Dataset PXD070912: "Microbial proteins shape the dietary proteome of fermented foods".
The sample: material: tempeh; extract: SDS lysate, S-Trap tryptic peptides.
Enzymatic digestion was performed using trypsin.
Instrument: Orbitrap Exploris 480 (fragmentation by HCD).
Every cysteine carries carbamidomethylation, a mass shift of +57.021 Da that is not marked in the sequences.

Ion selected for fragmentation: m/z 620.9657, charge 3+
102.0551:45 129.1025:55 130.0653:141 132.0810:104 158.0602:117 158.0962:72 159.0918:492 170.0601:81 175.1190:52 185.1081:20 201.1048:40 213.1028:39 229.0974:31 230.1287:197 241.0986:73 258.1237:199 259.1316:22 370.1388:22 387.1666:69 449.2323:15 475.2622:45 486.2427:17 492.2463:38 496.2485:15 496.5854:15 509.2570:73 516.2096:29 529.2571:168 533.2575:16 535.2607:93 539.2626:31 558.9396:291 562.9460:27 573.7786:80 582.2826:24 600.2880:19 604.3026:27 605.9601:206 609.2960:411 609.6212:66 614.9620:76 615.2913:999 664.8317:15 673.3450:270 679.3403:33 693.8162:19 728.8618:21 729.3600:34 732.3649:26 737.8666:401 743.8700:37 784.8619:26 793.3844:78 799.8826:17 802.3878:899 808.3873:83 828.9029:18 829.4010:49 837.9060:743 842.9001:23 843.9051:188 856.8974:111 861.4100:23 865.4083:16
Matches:
1. WAEEKAEREQEQATR (99%)
Chemical formula: C77H121N25O29; Calculated monoisotopic mass: 1859.8762 Da; Precursor mass error: -0.5 ppm; Intensity explained: 74%; Bonds covered: 12 of 14
Peak annotations:
102.0551 45 Imm-E
129.1025 55 ?
130.0653 141 ?
132.0810 104 ?
158.0602 117 ?
158.0962 72 ?
159.0918 492 Imm-W
170.0601 81 ?
175.1190 52 y1
185.1081 20 ?
201.1048 40 ?
213.1028 39 ?
229.0974 31 ?
230.1287 197 a2
241.0986 73 ?
258.1237 199 b2
259.1316 22 ?
370.1388 22 ?
387.1666 69 b3
449.2323 15 ?
475.2622 45 y4
486.2427 17 ?
492.2463 38 y12(3+)
496.2485 15 ?
496.5854 15 ?
509.2570 73 y8(2+)
516.2096 29 b4
529.2571 168 ?
533.2575 16 ?
535.2607 93 y13(3+)
539.2626 31 ?
558.9396 291 y14(3+)
562.9460 27 ?
573.7786 80 y9(2+)
582.2826 24 ?
600.2880 19 y10-H2O(2+)
604.3026 27 y5
605.9601 206 ?
609.2960 411 y10(2+)
609.6212 66 ?
614.9620 76 precursor-H2O(3+)
615.2913 999 precursor-NH3(3+)
664.8317 15 y11-NH3(2+)
673.3450 270 y11(2+)
679.3403 33 ?
693.8162 19 b11(2+)
728.8618 21 y12-H2O(2+)
729.3600 34 y12-NH3(2+)
732.3649 26 y6
737.8666 401 y12(2+)
743.8700 37 ?
784.8619 26 ?
793.3844 78 y13-H2O(2+)
799.8826 17 ?
802.3878 899 y13(2+)
808.3873 83 ?
828.9029 18 y14-H2O(2+)
829.4010 49 ?
837.9060 743 y14(2+)
842.9001 23 ?
843.9051 188 ?
856.8974 111 ?
861.4100 23 y7
865.4083 16 ?